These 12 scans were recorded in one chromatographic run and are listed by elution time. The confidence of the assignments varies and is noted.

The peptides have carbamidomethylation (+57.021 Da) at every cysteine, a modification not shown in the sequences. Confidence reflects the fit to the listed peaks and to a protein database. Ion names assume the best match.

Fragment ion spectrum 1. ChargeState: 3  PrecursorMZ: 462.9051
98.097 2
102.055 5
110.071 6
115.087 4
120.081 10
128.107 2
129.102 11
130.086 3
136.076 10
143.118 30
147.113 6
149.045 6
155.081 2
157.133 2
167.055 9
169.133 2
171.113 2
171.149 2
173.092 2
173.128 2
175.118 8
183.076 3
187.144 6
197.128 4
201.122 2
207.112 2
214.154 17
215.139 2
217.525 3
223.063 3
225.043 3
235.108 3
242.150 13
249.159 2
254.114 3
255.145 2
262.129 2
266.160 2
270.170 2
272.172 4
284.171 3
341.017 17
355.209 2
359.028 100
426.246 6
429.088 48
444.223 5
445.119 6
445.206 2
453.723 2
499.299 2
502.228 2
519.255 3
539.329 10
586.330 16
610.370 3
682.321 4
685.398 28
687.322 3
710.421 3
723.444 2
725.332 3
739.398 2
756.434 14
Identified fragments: 102.055 E immonium | 110.071 H immonium | 120.081 F immonium | 129.102 y1-H2O | 130.086 y1-NH3 | 143.118 a1 | 147.113 y1 | 171.113 b1 | 266.160 y2-H2O | 270.170 y5++ | 284.171 y2 | 355.209 y3 | 426.246 y4 | 502.228 b4-NH3 | 519.255 b4 | 539.329 y5 | 610.370 y6
Likeliest peptide: [+42.0106]-KSNFEEALAAHK, 0.65; alternatively K[+42.0106]SNFEEALAAHK, 0.05
The peaks do not settle the modification site.

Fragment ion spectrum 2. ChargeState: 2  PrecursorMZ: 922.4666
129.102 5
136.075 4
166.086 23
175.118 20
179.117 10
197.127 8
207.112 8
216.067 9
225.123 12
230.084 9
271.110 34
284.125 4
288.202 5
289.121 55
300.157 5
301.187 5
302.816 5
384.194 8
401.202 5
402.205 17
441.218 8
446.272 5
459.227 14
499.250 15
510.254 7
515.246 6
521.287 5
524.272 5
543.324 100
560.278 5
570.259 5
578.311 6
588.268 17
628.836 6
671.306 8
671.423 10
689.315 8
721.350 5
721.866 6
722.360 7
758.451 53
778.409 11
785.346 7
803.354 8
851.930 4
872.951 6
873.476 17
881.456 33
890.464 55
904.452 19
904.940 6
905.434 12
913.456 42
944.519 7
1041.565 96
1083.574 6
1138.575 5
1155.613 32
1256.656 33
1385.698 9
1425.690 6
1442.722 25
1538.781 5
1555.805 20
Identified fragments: 175.118 y1 | 225.123 b2-CH4SO | 271.110 b2-H2O | 284.125 int PAD | 288.202 y2 | 289.121 b2 | 300.157 int LGE | 384.194 b3-H2O | 401.202 int LGET | 402.205 b3 | 441.218 b4-H2O | 446.272 y4 | 459.227 b4 | 499.250 int PADSK | 521.287 y10++ | 524.272 b5-CH4SO | 543.324 y5 | 560.278 a5 | 570.259 b5-H2O | 578.311 y11++ | 588.268 b5 | 628.836 y12++ | 671.306 b6-H2O | 671.423 y6 | 689.315 b6 | 721.866 y14++ | 758.451 y7 | 778.409 y15++ | 785.346 b7-H2O | 803.354 b7 | 851.930 y16++ | 873.476 y8 | 890.464 prec-CH4SO++ | 913.456 prec-H2O++ | 944.519 y9 | 1041.565 y10 | 1138.575 y11-NH3 | 1155.613 y11 | 1256.656 y12 | 1385.698 y13 | 1425.690 y14-NH3 | 1442.722 y14 | 1538.781 y15-NH3 | 1555.805 y15
Likeliest peptide: [+42.0106]-VM[+15.9949]LGETNPADSKPGTIR, 0.80

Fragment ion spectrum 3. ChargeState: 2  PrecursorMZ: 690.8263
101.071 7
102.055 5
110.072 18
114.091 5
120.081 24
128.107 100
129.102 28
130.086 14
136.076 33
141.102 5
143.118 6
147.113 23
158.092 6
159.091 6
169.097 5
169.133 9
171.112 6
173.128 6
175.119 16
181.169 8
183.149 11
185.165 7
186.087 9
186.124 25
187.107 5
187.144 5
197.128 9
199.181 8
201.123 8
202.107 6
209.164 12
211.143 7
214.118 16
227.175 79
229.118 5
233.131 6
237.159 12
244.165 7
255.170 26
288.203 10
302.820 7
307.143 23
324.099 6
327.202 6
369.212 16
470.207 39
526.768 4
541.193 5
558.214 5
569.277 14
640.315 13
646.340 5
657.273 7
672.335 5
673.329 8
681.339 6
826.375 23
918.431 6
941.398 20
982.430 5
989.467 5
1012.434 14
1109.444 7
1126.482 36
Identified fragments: 102.055 E immonium | 128.107 a1 | 129.102 y1-H2O | 130.086 y1-NH3 | 136.076 Y immonium | 143.118 int AV-CO | 147.113 y1 | 158.092 int NA-CO | 171.112 int AV | 186.087 int NA | 186.124 int VN-CO | 214.118 int VN | 227.175 a2 | 237.159 b2-H2O | 255.170 b2 | 307.143 y2 | 324.099 int YC | 369.212 b3 | 470.207 y3 | 569.277 y4 | 640.315 y5 | 826.375 y7 | 941.398 y8 | 1012.434 y9 | 1126.482 y10
Likeliest peptide: [+42.0106]-LVNADGEAVYCK, 0.75

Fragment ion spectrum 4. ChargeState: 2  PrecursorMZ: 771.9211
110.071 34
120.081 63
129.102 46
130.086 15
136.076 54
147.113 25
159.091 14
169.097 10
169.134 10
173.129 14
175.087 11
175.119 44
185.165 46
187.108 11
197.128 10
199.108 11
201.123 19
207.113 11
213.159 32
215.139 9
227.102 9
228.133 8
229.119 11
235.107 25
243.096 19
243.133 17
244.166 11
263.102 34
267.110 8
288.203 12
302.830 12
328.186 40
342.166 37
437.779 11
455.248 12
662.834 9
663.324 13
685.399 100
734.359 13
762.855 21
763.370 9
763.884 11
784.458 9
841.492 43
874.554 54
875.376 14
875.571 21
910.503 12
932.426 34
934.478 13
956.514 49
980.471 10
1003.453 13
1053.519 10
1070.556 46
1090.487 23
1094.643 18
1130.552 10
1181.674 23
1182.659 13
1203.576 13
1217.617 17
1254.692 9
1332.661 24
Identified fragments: 120.081 F immonium | 136.076 Y immonium | 175.119 y1 | 235.107 a2 | 263.102 b2 | 437.779 y7++ | 874.554 y7 | 980.471 b9 | 1094.643 y9 | 1181.674 y10
Likeliest peptide: FDVSGYPTLKIFR, 0.65

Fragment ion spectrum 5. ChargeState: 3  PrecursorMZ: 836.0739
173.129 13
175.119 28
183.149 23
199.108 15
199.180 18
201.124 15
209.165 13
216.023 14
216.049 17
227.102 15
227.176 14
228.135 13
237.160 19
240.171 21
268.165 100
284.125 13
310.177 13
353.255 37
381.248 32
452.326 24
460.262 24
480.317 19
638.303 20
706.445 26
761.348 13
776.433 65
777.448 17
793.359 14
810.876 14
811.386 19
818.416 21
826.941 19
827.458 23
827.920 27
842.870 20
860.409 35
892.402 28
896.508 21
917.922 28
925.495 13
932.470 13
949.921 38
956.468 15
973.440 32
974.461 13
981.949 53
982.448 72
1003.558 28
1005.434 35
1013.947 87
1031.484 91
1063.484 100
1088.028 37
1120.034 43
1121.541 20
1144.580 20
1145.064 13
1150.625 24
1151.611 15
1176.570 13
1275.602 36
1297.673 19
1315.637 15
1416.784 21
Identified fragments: 175.119 y1 | 240.171 a3 | 268.165 b3 | 353.255 a4 | 381.248 b4 | 452.326 a5 | 460.262 y3 | 480.317 b5 | 810.876 y13-CH4SO++ | 842.870 y13++ | 860.409 y14-CH4SO++ | 892.402 y14++ | 917.922 y15-CH4SO++ | 949.921 y15++ | 981.949 y16-CH4SO++ | 982.448 y16-CH4SO++ isotope | 1005.434 y16-NH3++ | 1013.947 y16++ | 1031.484 y17-CH4SO++ | 1063.484 y17++ | 1088.028 y18-CH4SO++ | 1120.034 y18++ | 1176.570 y19++
Likeliest peptide: GPLLVQDVVFTDEM[+15.9949]AH[+15.9949]FDRER, 0.35

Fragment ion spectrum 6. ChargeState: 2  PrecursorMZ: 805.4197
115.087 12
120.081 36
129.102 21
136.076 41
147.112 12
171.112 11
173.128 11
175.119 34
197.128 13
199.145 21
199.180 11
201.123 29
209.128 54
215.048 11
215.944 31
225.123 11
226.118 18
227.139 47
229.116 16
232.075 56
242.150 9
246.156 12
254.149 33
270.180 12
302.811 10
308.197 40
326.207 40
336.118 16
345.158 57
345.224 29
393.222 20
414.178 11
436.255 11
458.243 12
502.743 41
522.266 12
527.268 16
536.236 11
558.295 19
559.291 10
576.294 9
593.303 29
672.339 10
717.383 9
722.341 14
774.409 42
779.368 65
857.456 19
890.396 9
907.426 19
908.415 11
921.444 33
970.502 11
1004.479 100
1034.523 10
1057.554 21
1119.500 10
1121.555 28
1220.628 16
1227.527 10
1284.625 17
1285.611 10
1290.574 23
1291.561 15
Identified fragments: 136.076 Y immonium | 175.119 y1 | 199.145 a2 | 209.128 b2-H2O | 227.139 b2 | 308.197 b3-H2O | 326.207 b3 | 345.224 y3 | 558.295 b5-H2O | 717.383 y7 | 774.409 y8 | 921.444 y9 | 1034.523 y10 | 1057.554 y11-CH4SO | 1121.555 y11 | 1220.628 y12-CH4SO | 1284.625 y12
Likeliest peptide: [+26.0157]-ISVYSIM[+15.9949]GGSIDGLR, 0.85

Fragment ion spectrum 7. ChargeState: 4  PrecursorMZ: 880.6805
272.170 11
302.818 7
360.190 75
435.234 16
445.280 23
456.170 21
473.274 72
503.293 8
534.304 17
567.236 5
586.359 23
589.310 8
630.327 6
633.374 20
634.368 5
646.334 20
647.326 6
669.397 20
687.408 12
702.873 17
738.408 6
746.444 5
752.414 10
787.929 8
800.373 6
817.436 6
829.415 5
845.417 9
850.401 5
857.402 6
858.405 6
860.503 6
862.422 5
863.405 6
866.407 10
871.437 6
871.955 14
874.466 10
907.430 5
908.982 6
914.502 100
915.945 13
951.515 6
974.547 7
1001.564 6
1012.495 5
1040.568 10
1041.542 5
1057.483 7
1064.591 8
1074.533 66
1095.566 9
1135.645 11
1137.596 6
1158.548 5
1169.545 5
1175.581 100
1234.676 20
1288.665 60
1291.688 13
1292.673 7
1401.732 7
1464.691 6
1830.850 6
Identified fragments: -
Likeliest peptide: not identified

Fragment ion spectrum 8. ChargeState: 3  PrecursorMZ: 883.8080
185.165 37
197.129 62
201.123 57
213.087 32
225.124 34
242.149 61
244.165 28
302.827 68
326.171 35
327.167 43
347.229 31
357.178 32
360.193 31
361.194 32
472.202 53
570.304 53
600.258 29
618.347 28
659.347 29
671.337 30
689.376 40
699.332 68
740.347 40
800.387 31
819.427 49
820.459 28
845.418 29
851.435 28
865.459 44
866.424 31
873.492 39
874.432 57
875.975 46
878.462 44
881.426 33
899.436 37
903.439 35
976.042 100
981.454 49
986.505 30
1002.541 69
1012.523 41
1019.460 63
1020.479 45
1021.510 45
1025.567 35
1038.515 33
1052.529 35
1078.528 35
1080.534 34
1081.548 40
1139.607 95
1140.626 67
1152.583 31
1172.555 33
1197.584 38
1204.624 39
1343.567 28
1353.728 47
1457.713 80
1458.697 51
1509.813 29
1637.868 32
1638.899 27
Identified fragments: 201.123 int VT | 225.124 b2-NH3 | 242.149 b2 | 347.229 y3 | 357.178 b3 | 472.202 b4 | 570.304 y11++ | 600.258 b5 | 618.347 y6 | 671.337 a6 | 689.376 y7 | 699.332 b6 | 800.387 b7 | 819.427 y17++ | 873.492 y9 | 875.975 y18++ | 881.426 b8-H2O | 899.436 b8 | 976.042 y20++ | 1002.541 y10 | 1012.523 b9 | 1025.567 y21++ | 1052.529 b10-NH3 | 1139.607 y11 | 1197.584 b12 | 1204.624 y24++ | 1353.728 y13 | 1509.813 y15 | 1637.868 y17
Likeliest peptide: [+26.0157]-SKDDQVTVIGAGVTLHEALAAAESLK, 0.70

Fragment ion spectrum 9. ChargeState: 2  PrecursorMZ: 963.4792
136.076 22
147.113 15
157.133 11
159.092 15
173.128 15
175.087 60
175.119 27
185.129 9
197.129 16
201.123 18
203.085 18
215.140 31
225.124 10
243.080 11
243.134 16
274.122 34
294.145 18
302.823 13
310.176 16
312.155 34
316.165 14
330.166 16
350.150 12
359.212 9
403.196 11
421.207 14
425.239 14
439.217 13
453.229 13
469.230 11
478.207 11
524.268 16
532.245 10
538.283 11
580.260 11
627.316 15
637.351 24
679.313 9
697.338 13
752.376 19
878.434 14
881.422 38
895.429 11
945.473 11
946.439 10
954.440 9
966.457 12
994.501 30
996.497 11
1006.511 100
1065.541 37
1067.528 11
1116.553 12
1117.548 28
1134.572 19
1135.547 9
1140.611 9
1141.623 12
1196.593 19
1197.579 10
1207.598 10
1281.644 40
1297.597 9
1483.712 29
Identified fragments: 136.076 Y immonium | 147.113 y1 | 159.092 W immonium | 173.128 int IS-CO | 201.123 int IS | 215.140 a2 | 225.124 b2-H2O | 243.134 b2 | 310.176 y2 | 312.155 b3-H2O | 316.165 int LW[+15.9949] | 330.166 b3 | 350.150 int W[+15.9949]F | 403.196 int SLW[+15.9949] | 421.207 y3-H2O | 425.239 b4-H2O | 439.217 y3 | 469.230 int PEEL | 478.207 int W[+15.9949]FQ | 538.283 y4 | 627.316 b5-H2O | 697.338 int PEELVE | 1006.511 y8 | 1116.553 y9-H2O | 1117.548 y9-NH3 | 1134.572 y9 | 1281.644 y10 | 1483.712 y11
Likeliest peptide: EISLW[+15.9949]FQPEELVEYK, 0.90

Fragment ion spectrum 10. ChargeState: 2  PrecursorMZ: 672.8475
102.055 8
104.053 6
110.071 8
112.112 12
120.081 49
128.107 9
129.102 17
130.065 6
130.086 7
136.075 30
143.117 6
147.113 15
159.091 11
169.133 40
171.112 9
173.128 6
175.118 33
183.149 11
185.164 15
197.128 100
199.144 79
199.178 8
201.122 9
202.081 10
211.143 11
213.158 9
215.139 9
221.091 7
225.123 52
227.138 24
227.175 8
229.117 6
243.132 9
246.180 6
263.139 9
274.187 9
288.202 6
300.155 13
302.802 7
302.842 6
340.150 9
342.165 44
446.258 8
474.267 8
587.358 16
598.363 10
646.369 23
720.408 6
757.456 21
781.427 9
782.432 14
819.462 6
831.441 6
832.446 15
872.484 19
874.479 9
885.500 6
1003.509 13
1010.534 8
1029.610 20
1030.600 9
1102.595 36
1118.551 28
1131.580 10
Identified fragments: 102.055 E immonium | 104.053 M immonium | 175.118 y1 | 199.144 a2 | 227.138 b2 | 274.187 y2 | 300.155 int AEV | 342.165 b3 | 474.267 y4 | 587.358 y5 | 757.456 y7 | 872.484 y8 | 1003.509 y9 | 1118.551 y10
Likeliest peptide: [+26.0157]-SLDMDGIIAEVR, 0.80

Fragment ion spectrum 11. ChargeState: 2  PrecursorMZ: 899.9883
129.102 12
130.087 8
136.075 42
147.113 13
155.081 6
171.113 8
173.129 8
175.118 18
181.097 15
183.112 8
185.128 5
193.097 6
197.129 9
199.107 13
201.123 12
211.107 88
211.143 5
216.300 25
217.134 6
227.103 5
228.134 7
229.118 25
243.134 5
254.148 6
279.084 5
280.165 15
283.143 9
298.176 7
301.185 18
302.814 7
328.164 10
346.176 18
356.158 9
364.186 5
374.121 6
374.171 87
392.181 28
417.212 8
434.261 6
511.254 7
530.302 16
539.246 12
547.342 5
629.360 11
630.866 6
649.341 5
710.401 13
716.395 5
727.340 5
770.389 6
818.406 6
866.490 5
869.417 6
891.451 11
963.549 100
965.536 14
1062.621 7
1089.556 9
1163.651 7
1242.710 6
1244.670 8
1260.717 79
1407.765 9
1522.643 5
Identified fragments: 129.102 y1-H2O | 130.087 y1-NH3 | 136.075 Y immonium | 147.113 y1 | 155.081 int PG | 171.113 int PT-CO | 181.097 int PT-H2O | 197.129 int VP | 199.107 int PT | 201.123 a2 | 211.107 b2-H2O | 229.118 b2 | 254.148 int VPG | 280.165 int PTV-H2O | 298.176 int PTV | 328.164 int FPT-H2O | 346.176 int FPT | 364.186 a3 | 374.171 b3-H2O | 392.181 b3 | 417.212 int PGVY | 434.261 y4 | 511.254 a4 | 539.246 b4 | 547.342 y5 | 629.360 int PGVYIV | 630.866 y12++ | 710.401 y6 | 818.406 b7-H2O | 866.490 y8 | 963.549 y9 | 1062.621 y10 | 1089.556 b10 | 1163.651 y11 | 1242.710 y12-H2O | 1260.717 y12 | 1407.765 y13
Likeliest peptide: [+42.0106]-VSYFPTVPGVYIVSTK, 0.85

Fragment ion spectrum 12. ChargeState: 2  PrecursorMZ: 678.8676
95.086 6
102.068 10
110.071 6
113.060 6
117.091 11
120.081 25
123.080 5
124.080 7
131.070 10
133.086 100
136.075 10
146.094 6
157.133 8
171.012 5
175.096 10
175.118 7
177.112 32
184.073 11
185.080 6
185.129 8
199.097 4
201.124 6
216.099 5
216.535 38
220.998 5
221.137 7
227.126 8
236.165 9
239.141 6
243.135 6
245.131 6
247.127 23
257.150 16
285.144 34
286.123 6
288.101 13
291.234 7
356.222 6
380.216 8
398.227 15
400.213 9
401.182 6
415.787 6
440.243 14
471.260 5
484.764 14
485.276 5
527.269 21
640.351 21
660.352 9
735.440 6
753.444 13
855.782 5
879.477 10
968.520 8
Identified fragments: 216.099 int SGA | 247.127 y2 | 257.150 a2 | 285.144 b2 | 380.216 b3-H2O | 398.227 b3 | 527.269 b4 | 640.351 b5 | 753.444 b6 | 879.477 b8-H2O | 968.520 b9
Likeliest peptide: [+42.0106]-ELIEIISGAAALD, 0.90

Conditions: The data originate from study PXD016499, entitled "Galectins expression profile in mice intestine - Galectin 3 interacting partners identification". The sample is from Mus musculus. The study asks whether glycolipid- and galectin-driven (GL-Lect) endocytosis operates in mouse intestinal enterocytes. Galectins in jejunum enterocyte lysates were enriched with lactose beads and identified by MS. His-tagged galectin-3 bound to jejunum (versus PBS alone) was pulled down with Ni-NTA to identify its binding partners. The sample: strain: C57BL/6; material: jejunum enterocytes. Proteins were proteolysed with trypsin. Fragmentation method: HCD.